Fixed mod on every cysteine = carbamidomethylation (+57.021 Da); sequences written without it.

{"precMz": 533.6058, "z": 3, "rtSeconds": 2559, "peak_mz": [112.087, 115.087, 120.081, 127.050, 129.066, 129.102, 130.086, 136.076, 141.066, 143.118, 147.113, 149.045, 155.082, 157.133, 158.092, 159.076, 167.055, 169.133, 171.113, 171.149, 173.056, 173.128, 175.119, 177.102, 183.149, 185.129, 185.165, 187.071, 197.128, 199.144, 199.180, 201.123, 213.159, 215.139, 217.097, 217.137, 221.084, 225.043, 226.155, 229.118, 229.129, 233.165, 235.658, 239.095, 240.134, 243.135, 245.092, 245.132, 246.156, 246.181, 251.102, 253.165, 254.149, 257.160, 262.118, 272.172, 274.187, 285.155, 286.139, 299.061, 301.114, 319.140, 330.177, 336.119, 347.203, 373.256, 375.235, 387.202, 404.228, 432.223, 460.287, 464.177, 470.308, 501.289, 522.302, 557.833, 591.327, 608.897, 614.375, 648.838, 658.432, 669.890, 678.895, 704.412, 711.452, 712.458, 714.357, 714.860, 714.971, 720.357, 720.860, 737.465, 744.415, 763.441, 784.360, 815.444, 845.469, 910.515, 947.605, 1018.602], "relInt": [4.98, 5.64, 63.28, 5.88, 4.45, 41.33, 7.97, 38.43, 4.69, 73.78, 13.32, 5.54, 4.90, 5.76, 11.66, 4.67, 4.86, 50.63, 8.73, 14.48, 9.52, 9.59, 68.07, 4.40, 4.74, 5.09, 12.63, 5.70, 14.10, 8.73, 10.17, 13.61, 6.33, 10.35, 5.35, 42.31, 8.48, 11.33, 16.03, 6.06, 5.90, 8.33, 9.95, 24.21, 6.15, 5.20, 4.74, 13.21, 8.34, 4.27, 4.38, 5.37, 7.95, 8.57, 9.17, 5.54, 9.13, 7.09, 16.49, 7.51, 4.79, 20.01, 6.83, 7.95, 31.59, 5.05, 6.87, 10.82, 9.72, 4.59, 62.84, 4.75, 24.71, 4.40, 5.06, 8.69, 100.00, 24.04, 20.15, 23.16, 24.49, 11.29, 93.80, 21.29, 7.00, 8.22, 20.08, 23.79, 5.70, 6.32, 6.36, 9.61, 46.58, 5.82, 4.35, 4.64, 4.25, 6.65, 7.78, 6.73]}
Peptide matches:
* FNGLYGDQLMLTAR (prob. 0.99)
PTMs: none
Molecular formula: C71H111N19O21S
Precursor mass error: +2.1 ppm
Share of listed intensity explained: 33%
Bond coverage: 9 of 13
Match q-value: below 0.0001
Source protein: Exported protein (VSAL_I2039, B6EHR2)
Location: 167-180
Species: Aliivibrio salmonicida
Precursor neutral mass: 1597.796 Da
Order not fixed by the main ion series: F1-N2, Y5-Q8
Identified fragments:
175.119,y1
246.156,y2
347.203,y3
460.287,y4
591.327,y5
704.412,y6
262.118,b2
319.140,b3
432.223,b4
158.092,y1-NH3
229.129,y2-NH3
330.177,y3-NH3
815.444,y7-NH3
245.092,b2-NH3
404.228,a4
285.155,internal-NGL
301.114,internal-GDQ
336.119,internal-YGD
464.177,internal-YGDQ
112.087,Imm-R-NH3
120.081,Imm-F
136.076,Imm-Y

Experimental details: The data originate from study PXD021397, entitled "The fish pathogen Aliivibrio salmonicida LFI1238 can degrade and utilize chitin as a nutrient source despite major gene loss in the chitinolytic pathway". Derived from Aliivibrio salmonicida LFI1238. Sample conditions: strain: LFI1238; medium: minimal medium with 1% beta-chitin as sole carbon source; time: mid-exponential phase. The protease used was trypsin. The spectra come from Q Exactive, and fragmentation was by HCD.